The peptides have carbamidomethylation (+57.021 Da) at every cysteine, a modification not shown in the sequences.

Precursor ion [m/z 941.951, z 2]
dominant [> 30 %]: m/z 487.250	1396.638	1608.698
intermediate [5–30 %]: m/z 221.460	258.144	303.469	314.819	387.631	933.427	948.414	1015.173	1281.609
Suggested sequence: TNRDVYSVSMKDPDQK (confidence 0.60)
Neutral mass: 1881.887 Da
Assigned peaks: 487.250 = y4, 1281.609 = b11, 1396.638 = b12, 258.144 = y2-NH3, 933.427 = precursor-NH3(2+)

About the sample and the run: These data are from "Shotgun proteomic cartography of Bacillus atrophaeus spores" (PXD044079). Species of origin: Bacillus atrophaeus ATCC 9372. Sample details: strain: ATCC 9372; material: spores; extract: SDS-PAGE single band, trypsin digest. Digestion: trypsin. Which instrument? Q Exactive HF.